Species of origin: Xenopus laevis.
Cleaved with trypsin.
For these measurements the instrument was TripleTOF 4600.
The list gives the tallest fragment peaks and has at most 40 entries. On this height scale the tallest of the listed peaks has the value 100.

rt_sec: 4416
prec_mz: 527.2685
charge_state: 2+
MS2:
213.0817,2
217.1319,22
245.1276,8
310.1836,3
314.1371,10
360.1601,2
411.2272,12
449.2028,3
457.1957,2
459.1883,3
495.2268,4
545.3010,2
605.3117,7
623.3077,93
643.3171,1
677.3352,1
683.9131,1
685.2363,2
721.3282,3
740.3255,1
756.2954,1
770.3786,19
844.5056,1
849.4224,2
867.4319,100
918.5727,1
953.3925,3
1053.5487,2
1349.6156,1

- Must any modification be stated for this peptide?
  No, there is none to report.

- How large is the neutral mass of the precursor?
  Neutral mass = 2 × (m/z − 1.00728) = 1052.522 Da.

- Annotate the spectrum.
  m/z 411.2272: y3
m/z 623.3077: y5
m/z 770.3786: y6
m/z 867.4319: y7
m/z 643.3171: b6
m/z 849.4224: y7-H2O
m/z 314.1371: internal PDT
m/z 360.1601: internal FPD
m/z 721.3282: internal PFPDTY

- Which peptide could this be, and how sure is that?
  SVPFPDTYK
Confidence in the match: confident, 99%

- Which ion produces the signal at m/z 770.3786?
  The annotation at m/z 770.3786 is y6, which stands for the last 6 residues (FPDTYK), charge 1+.

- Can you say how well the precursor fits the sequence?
  The computed m/z is 527.2662; the error is therefore +4.3 ppm.

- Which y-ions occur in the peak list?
  y3, y5, y6 and y7.

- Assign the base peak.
  The signal at m/z 867.4319 is annotated y7: the last 7 residues (PFPDTYK), charge 1+.